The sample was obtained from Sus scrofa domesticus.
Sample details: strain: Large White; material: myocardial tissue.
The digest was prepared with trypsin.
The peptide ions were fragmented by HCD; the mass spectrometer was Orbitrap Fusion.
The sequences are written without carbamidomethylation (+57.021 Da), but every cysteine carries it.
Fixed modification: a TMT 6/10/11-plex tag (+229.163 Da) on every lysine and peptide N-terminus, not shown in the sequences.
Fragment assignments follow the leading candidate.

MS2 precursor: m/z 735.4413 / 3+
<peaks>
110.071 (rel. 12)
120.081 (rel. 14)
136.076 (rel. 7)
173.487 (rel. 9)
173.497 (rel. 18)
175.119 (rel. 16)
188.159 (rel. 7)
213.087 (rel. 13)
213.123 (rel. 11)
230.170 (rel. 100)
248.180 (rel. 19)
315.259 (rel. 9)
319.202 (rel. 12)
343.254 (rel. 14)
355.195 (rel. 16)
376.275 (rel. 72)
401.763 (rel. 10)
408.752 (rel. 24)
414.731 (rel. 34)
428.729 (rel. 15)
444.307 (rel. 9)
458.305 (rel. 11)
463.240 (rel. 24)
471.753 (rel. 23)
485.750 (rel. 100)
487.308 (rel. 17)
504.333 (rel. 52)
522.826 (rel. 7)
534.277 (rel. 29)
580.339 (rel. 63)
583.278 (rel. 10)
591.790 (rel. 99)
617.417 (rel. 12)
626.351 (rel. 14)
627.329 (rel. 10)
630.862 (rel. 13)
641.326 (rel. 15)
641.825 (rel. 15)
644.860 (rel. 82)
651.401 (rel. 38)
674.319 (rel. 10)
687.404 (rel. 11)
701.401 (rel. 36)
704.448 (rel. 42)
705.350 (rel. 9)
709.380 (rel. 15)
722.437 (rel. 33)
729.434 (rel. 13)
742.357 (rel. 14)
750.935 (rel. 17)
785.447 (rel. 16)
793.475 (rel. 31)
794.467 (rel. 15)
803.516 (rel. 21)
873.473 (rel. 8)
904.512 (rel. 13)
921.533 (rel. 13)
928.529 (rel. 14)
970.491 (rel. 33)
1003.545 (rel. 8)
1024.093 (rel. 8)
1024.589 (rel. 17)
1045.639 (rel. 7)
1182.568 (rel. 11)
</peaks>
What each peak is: [(376.28, "y1"), (504.33, "y2"), (617.42, "y3"), (704.45, "y4"), (803.52, "y5"), (1045.64, "y7"), (401.76, "b3^2"), (458.31, "b4^2"), (522.83, "b5^2"), (580.34, "b6^2"), (644.86, "b7^2"), (701.40, "b8^2"), (750.94, "b9^2"), (487.31, "y2-NH3"), (785.45, "b10-H2O^2"), (729.43, "prec-H2O^3"), (230.17, "intact tag")]
Candidate peptides: {"SKQLEDELVSLQK": "99%"}
PTMs: only the fixed ones
Formula: C89[13C]12H173N20[15N]3O30
Mass error: -0.5 ppm
Intensity explained: 39%
Bond coverage: 10 of 12
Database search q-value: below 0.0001
Precursor neutral mass: 2203.302 Da
Stretches of unproven order: S1-Q3